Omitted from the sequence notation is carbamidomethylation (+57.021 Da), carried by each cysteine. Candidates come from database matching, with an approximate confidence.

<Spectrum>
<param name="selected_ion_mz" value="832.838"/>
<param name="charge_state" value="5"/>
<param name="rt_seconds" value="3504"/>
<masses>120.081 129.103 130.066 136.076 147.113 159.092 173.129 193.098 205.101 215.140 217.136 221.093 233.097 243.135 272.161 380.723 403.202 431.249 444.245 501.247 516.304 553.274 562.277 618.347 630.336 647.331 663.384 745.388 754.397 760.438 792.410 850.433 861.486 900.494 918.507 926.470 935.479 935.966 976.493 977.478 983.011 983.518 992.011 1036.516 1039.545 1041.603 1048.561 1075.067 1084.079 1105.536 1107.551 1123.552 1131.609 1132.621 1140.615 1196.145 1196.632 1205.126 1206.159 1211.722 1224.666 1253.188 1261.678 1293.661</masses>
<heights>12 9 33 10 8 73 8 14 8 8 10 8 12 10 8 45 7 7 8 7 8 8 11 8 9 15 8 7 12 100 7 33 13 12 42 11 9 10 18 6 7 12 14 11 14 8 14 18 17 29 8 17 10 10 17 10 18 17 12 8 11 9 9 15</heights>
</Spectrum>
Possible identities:
1. GYSVKSDIWSLGITMIELAILRFPYDSWGTPFQQLK (99%)
Modified residues: none | Elemental formula: C196H295N45O53S | Theoretical neutral mass: 4159.1493 Da | Observed mass: 4159.154 Da | Stretches of unproven order: G1-Y2, S3-I8, L11-G12, I13-T14, R22-W28, F32-L35
Fragment annotation:
| m/z | ion |
|---|---|
| 760.438 | y6 |
| 159.092 | W immonium |
| 380.723 | y6^2 |
| 918.507 | y8 |
| 850.433 | b8 |
| 1105.536 | b10-18 |
| 1196.632 | y20-17^2 |
| 1075.067 | y18-18^2 |
| 1123.552 | b10 |
| 1084.079 | y18^2 |
| 1205.126 | y20^2 |
| 1140.615 | y19^2 |
| 647.331 | b12^2 |
| 1293.661 | b12 |
| 1039.545 | y17-18^2 |
| 1048.561 | y17^2 |
| 193.098 | a2 |
| 992.011 | y16^2 |
| 861.486 | y7 |
| 900.494 | y8-18 |
| 754.397 | b14^2 |
| 983.518 | y16-18^2+i |
| 233.097 | internal TM |
| 120.081 | F immonium |
| 1036.516 | b9 |
| 562.277 | b10^2 |
| 926.470 | y15-18^2 |
| 1196.145 | y20-18^2 |
| 243.135 | internal IE |
| 136.076 | Y immonium |
| 1131.609 | y19-18^2 |
| 935.479 | y15^2 |
| 1261.678 | y21^2 |
| 129.103 | y1-18 |
| 444.245 | internal KSDI |
| 205.101 | internal TM-28 |
| 272.161 | internal GIT |
| 147.113 | y1 |
| 215.140 | internal IT |
| 663.384 | y5 |
| 221.093 | b2 |
| 553.274 | b10-18^2 |
| 501.247 | internal PFQQ |
| 983.011 | y16-18^2 |
| 403.202 | internal GITM |
| 745.388 | b14-18^2 |
| 431.249 | y7^2 |

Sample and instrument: Sample: Homo sapiens. Proteins were digested with trypsin. The fragmentation method was HCD.